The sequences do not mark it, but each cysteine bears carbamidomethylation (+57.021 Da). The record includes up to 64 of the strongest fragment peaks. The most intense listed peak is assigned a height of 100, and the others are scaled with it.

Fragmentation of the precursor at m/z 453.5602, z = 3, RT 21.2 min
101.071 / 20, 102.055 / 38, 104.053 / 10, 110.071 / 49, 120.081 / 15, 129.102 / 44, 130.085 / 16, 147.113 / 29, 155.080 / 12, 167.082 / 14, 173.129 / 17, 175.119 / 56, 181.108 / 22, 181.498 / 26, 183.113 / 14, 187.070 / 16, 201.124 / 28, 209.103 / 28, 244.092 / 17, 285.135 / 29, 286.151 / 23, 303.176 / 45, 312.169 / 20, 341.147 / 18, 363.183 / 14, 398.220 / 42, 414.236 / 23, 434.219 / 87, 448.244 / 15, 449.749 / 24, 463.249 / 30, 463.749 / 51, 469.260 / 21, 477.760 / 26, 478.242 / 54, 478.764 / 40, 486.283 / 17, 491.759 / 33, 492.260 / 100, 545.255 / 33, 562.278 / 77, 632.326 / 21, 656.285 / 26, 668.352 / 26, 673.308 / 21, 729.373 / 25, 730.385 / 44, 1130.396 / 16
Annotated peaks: 101.071 = Q immonium, 102.055 = E immonium, 104.053 = M immonium, 110.071 = H immonium, 120.081 = F immonium, 175.119 = y1, 209.103 = y3-NH3++, 286.151 = y2-NH3, 303.176 = y2, 398.220 = b3, 434.219 = y3, 469.260 = b4, 545.255 = y4-NH3, 562.278 = y4, 668.352 = b6, 673.308 = y5-H2O
Best candidate: LFHAQAEQMQR
Match probability: 99%
Elemental formula: C58H91N19O17S; Calculated mass: 1357.6561 Da; Error: +2.0 ppm; Intensity explained: 40%; Bond coverage: 7 of 10; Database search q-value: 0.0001; Protein: WD domain, G-beta repeat-containing protein (TGME49_311400, S8GCI0); Residues: 1094-1104; Protein's organism: Toxoplasma gondii; Observed mass: 1357.659 Da

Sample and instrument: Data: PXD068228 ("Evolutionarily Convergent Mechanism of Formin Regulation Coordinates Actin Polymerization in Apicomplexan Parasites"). This one is from Toxoplasma gondii ME49. Experimental condition: strain: ME49; extract: in-gel tryptic digest. The peptides come from proteins digested with trypsin. Spectra were acquired on Orbitrap Eclipse.